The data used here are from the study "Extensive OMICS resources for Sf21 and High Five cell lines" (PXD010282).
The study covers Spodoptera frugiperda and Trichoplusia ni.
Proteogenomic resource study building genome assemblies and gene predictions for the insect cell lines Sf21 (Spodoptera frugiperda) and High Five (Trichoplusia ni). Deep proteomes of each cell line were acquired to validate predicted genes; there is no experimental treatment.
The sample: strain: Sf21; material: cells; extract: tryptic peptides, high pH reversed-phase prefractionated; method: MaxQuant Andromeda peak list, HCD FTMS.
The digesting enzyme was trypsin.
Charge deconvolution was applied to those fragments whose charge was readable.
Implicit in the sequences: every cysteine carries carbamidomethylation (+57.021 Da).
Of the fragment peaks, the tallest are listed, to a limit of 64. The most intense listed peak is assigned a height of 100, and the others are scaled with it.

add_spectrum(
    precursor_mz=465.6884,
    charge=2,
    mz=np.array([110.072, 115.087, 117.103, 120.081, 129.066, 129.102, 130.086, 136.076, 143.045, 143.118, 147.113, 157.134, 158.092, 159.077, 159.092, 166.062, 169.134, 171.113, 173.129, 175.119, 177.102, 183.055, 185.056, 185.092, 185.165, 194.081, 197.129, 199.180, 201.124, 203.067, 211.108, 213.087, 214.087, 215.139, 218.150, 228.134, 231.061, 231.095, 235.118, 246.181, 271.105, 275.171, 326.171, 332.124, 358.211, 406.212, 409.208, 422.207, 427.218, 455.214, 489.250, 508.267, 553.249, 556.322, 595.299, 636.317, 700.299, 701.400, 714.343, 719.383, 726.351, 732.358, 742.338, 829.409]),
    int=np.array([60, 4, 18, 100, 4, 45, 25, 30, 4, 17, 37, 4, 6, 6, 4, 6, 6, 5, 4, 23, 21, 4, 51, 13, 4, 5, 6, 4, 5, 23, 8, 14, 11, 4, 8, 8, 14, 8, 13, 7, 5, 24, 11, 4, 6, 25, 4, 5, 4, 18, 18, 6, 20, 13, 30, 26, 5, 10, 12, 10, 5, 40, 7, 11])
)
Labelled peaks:
147.113	y1 +K
218.150	y2 +A
275.171	y3 +G
406.212	y4 +M
553.249	y5 +M(ox)
231.061	b2 +DD
129.102	y1-H2O
130.086	y1-NH3
201.124	y2-NH3
489.250	y5-CH4SO
636.317	y6-CH4SO
203.067	a2
120.081	F immonium
Candidate sequences: {"DDFM(ox)MGAK": "75%", "DDFMM(ox)GAK": "25%"}
Positional isomers that this scan does not fully resolve.
Precursor neutral mass: 929.362 Da